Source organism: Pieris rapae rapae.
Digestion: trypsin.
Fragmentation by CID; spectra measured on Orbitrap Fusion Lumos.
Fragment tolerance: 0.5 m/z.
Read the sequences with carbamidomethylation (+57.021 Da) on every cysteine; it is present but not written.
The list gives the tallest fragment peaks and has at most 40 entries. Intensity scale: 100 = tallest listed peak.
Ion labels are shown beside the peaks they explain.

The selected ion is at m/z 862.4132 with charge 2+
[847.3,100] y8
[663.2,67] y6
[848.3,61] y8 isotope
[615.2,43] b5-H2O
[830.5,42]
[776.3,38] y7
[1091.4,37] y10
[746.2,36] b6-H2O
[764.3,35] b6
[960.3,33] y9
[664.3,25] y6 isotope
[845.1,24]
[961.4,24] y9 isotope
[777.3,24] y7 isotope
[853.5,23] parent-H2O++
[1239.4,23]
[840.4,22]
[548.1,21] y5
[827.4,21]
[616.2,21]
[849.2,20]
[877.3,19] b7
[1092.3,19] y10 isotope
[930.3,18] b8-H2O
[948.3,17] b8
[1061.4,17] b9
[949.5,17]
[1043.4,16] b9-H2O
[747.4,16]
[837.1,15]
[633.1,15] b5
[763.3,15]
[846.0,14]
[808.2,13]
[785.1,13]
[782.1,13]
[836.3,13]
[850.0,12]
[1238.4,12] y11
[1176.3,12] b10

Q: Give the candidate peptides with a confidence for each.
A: EIDQFMIALDGTENK
Estimated confidence: 99%

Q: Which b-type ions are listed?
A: b5, b6, b7, b8, b9 and b10.

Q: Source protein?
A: Enolase (PIBRA_LOCUS14380, A0A9P0XHC1, Pieris brassicae), residues 89 to 103 (not unique: other genes encoding it, 1).

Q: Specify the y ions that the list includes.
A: y5, y6, y7, y8, y9, y10 and y11.